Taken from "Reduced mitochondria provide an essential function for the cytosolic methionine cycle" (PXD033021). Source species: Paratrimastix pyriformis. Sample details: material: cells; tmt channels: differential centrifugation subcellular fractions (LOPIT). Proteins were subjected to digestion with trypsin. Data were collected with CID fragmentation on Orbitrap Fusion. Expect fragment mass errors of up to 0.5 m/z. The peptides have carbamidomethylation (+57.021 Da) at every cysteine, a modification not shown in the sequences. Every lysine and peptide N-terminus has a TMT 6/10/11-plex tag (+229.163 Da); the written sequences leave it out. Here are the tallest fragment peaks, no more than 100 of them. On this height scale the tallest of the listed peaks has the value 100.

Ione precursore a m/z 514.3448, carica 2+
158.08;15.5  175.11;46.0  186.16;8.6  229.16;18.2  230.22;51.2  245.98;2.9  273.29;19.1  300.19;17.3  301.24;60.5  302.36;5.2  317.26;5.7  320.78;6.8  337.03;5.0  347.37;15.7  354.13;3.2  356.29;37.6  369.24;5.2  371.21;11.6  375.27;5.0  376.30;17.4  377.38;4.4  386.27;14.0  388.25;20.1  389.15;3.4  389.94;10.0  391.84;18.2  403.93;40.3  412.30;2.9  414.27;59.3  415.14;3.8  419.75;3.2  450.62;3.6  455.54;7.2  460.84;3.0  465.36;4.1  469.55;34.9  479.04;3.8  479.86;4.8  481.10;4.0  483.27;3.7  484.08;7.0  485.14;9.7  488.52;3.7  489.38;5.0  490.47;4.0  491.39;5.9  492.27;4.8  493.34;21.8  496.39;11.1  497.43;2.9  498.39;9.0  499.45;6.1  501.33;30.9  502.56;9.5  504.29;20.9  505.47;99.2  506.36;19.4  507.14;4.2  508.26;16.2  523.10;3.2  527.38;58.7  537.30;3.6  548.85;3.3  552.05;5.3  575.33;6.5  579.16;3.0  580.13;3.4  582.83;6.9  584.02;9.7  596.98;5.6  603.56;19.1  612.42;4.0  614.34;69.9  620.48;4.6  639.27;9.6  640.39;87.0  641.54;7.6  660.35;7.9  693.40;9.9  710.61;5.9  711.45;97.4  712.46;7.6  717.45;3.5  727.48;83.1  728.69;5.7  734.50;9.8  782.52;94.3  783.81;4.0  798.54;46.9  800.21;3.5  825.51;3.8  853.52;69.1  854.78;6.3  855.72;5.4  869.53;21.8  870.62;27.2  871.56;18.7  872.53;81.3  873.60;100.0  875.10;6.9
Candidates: {"AILIAAAR": "99%"}
Modifications: only the fixed ones; Precursor mass error: -0.2 ppm; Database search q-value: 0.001; From protein: Nucleolar RNA-associated family protein (PAPYR_12486, A0ABQ8U1U5); Protein's organism: Paratrimastix pyriformis; Observed mass: 1026.675 Da; Order not fixed by the main ion series: none
Assignments:
y1+	175.11
y3+	317.26
y4+	388.25
y5+	501.33
y6+	614.34
y7+	727.48
b1+	301.24
b2+	414.27
b3+	527.38
b4+	640.39
b5+	711.45
b6+	782.52
b7+	853.52
y1-NH3+	158.08
y2-NH3+	229.16
y3-NH3+	300.19
y4-NH3+	371.21
b5-H2O+	693.40
a1+	273.29
a2+	386.27
a4+	612.42
precursor-H2O++	505.47
y4+ 13C	389.15
b2+ 13C	415.14
b4+ 13C	641.54
b5+ 13C	712.46